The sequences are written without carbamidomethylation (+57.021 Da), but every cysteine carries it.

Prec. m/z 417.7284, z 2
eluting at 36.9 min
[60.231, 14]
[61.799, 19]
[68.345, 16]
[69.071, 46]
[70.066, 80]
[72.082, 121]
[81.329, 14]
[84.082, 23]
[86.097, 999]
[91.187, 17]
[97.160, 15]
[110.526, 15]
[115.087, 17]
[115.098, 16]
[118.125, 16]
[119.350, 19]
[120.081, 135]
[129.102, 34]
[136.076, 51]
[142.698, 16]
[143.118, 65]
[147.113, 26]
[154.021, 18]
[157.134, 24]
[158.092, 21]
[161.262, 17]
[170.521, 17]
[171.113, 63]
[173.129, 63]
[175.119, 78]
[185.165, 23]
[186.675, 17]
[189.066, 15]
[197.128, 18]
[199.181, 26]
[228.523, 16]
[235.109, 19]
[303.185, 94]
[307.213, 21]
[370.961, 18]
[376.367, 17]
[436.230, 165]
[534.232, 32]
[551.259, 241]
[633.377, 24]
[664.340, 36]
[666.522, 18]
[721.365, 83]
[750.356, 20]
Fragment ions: 175.119 (y1 +R), 551.259 (y4 +FS(+27.99)N), 664.340 (y5 +L), 721.365 (y6 +G), 171.113 (b2 +LG), 158.092 (y1-NH3), 534.232 (y4-NH3), 143.118 (a2), 86.097 (immonium L/I), 120.081 (immonium F)
Top candidate: LGLFS(+27.99)NR
P(correct): 85%
PTMs: formylation on S5
Molecular formula: C37H59N11O11
Mass error: +3.2 ppm
Share of listed intensity explained: 59%
Cleavages seen: 4 of 6
Order not fixed by the main ion series: F4-N6

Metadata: The peptides come from proteins digested with trypsin. Mass spectrometer: Q Exactive HF. Fragmentation method: HCD.